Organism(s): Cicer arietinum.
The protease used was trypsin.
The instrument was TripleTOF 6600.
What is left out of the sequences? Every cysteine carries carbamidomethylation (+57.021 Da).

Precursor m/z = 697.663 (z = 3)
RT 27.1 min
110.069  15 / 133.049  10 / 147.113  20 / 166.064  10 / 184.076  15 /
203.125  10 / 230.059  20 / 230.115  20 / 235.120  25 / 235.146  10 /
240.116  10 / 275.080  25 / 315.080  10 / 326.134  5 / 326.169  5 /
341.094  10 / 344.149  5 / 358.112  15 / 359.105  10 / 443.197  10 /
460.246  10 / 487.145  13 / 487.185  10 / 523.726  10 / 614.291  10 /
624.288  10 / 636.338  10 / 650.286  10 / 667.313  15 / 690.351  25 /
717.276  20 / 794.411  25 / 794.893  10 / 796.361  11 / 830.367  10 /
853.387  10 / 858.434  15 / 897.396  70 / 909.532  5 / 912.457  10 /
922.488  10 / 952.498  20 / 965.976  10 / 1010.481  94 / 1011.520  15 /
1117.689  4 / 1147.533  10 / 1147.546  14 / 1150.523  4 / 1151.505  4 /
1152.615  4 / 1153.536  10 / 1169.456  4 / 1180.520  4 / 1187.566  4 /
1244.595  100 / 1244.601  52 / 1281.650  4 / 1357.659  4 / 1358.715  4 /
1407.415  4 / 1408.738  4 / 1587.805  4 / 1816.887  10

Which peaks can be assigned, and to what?
y6 667.313 | y7 796.361 | y8 897.396 | y9 1010.481 | y10 1147.546 | y11 1244.601 | y12 1357.659 | y14 1587.805 | y14++ 794.411 | y15++ 858.434 | y16 1816.887 | y17++ 965.976 | b2 275.080 | y6-NH3 650.286 | y11-NH3++ 614.291 | b3-H2O 358.112 | b3-NH3 359.105 | b6-NH3 717.276 | b7-NH3 830.367 | internal-PH 235.120 | immonium H 110.069

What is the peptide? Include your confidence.
CNTQMVIPHLTENYGASR
Confidence: almost certain, 99%